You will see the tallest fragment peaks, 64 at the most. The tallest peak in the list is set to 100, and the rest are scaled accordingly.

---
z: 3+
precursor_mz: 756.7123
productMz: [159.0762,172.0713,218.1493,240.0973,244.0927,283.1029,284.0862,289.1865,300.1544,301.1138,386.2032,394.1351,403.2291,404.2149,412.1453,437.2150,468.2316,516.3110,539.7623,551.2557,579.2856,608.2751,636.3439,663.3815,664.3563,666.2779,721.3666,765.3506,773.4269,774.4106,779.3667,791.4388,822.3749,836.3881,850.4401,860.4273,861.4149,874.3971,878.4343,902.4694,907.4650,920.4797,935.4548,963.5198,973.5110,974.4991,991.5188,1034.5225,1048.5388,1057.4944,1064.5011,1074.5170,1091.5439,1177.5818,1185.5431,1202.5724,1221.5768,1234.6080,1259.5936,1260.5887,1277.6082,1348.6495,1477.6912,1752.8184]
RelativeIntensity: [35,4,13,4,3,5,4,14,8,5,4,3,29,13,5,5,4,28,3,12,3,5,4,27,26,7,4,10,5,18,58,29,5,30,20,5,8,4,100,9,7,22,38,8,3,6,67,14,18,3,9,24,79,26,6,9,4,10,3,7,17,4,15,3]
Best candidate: AFKNQEYSDHKEQFLVER - 0.90
Modified residues: none | Theoretical neutral mass: 2267.0971 Da | Error: +7.9 ppm | Protein match: Predicted N-acetyltransferase YhbS (SAMN05444388_10612, A0A1M5PQY7) | Location: 23-40 | Measured neutral mass: 2267.115 Da | Order not fixed by the main ion series: A1-K11, V16-R18
Peak identities:
mz,ion
386.2032,y3-NH3+
403.2291,y3+
516.3110,y4+
663.3815,y5+
773.4269,y6-H2O+
774.4106,y6-NH3+
791.4388,y6+
902.4694,y7-H2O+
920.4797,y7+
1348.6495,b11+
1477.6912,b12+
1752.8184,b14+

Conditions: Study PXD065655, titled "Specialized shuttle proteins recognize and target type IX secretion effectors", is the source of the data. Sample: Flavobacterium johnsoniae. Recorded for this sample: strain: CJ1827 (streptomycin-resistant derivative of ATCC 17061); material: cell lysate; medium: Casitone Yeast Extract (CYE); extract: anti-GFP co-immunoprecipitation after DSSO cross-linking. For digestion, trypsin was used. These spectra were measured on Q Exactive Plus. These are deconvoluted peaks, so an ion of higher charge, the precursor included, can appear at its 1+ m/z.